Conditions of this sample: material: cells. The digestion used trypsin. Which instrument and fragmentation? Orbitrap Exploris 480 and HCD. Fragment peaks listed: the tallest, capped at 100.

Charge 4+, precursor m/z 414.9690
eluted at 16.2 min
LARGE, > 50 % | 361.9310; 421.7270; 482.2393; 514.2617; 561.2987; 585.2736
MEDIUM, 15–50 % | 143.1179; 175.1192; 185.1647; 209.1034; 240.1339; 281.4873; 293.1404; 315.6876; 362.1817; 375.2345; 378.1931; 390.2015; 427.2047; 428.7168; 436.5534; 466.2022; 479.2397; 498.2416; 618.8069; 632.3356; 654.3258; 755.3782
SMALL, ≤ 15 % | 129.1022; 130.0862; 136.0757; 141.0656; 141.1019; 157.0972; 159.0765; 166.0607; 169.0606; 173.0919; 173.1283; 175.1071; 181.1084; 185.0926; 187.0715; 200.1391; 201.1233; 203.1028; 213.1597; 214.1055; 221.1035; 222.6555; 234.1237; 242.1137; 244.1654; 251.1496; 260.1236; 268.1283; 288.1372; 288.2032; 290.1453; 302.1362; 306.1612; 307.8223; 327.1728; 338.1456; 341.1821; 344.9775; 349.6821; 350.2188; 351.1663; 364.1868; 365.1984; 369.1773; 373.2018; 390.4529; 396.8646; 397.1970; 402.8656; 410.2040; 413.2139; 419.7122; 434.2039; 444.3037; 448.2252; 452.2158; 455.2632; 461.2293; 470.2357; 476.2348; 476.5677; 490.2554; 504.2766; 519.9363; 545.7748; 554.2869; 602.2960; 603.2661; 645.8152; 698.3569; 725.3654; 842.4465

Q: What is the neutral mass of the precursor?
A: That works out to 1655.847 Da: (m/z − 1.00728) × 4.

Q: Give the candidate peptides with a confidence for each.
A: VLHAEQHPDADRLR (prob. 0.99)

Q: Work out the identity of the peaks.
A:
175.1192  y1
185.1647  a2
213.1597  b2
222.6555  y3 2+
281.4873  y7 3+
288.2032  y2
315.6876  y5 2+
327.1728  y8 3+
338.1456  HAE internal
350.2188  b3
361.9310  y12 4+
362.1817  y12 4+ iso1
373.2018  y6 2+
390.2015  y13 4+
390.4529  y13 4+ iso1
413.2139  y7-NH3 2+
421.7270  y7 2+
436.5534  y11 3+
444.3037  y3
448.2252  b8-NH3 2+
466.2022  HAEQ internal
482.2393  y12 3+
490.2554  y8 2+
519.9363  y13 3+
545.7748  y9-NH3 2+
554.2869  y9 2+
618.8069  y10 2+
645.8152  y11-NH3 2+
654.3258  y11 2+
842.4465  y7
Probable co-eluting peptide: EGVTTGISAHDR/3 at m/z 414.87, with b2 187.0715, y2 290.1453, y3 427.2047, y4 498.2416, y5 585.2736, y6 698.3569, y7 755.3782